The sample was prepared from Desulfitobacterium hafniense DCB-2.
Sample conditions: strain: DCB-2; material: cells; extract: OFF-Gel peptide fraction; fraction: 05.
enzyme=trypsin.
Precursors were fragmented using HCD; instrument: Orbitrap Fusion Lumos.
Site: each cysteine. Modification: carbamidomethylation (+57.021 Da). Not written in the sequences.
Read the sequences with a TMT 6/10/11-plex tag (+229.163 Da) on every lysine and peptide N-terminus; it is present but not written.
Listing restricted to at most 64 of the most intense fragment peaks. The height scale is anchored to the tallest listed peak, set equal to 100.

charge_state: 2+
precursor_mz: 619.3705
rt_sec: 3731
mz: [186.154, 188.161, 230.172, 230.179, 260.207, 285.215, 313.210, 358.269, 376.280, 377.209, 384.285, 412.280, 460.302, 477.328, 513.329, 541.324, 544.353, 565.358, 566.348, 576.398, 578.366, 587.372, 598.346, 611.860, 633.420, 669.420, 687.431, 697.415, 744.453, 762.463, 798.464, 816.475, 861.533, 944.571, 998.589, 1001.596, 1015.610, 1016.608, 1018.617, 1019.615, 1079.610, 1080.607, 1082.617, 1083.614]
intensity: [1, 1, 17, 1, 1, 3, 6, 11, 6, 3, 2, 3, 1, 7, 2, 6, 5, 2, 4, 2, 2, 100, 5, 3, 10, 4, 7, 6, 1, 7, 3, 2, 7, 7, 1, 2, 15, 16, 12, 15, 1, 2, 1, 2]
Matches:
1) M(ox)VEGVTK: 0.90
Modifications: oxidation on M1
Precursor error: +9.0 ppm
Cleavages seen: 6 of 6
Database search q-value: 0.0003
Protein: Large ribosomal subunit protein uL6 (rplF, B8G1Y1)
Position in protein: 75-81
Precursor neutral mass: 1236.726 Da
Residues whose order the peaks leave open: none
Annotation:
intact tag: 230.172
y1-H2O: 358.269
y1: 376.280
b1: 377.209
b2-CH4SO: 412.280
y2-NH3: 460.302
y2: 477.328
b3-CH4SO: 541.324
y3: 576.398
prec-CH4SO^2: 587.372
b4-CH4SO: 598.346
y4: 633.420
b5-CH4SO: 697.415
y5-H2O: 744.453
y5: 762.463
b6-CH4SO: 798.464
y6: 861.533